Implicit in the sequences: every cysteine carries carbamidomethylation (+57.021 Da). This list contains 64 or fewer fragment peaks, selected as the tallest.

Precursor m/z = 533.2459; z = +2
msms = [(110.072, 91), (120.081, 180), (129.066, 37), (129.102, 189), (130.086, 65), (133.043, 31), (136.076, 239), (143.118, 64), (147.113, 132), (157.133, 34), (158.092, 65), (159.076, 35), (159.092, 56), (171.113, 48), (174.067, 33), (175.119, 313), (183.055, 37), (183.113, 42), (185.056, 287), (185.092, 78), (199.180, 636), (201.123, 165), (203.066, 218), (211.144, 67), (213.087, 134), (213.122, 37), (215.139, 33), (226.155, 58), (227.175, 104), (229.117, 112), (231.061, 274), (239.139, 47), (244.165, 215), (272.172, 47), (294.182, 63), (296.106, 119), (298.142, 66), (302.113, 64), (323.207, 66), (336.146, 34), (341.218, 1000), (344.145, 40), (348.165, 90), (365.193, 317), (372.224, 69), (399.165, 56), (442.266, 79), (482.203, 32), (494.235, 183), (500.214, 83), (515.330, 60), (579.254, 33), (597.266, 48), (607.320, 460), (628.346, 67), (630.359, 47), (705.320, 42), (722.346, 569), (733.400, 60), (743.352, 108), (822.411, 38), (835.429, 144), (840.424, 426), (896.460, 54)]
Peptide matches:
- DDLDLEW(kyn)R (90%)
Mods: oxidation to kynurenine on W7
Order not fixed by the main ion series: none
Ion assignments: y1-NH3 = 158.092, immonium W = 159.092, y1 = 175.119, a2 = 203.066, b2 = 231.061, b3 = 344.145, y2-NH3 = 348.165, y2 = 365.193, y3 = 494.235, y4 = 607.320, y5-NH3 = 705.320, y5 = 722.346, y6 = 835.429

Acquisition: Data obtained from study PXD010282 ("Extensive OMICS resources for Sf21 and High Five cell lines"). Organisms in this study: Spodoptera frugiperda and Trichoplusia ni. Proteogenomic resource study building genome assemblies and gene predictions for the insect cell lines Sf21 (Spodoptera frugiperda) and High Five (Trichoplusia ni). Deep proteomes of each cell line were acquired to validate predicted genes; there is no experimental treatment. Sample conditions: strain: Sf21; material: cells; extract: tryptic peptides, high pH reversed-phase prefractionated; method: MaxQuant Andromeda peak list, HCD FTMS. The peptides come from proteins digested with trypsin. Multiply charged fragments may be listed at their singly charged m/z, since the data were charge-deconvoluted.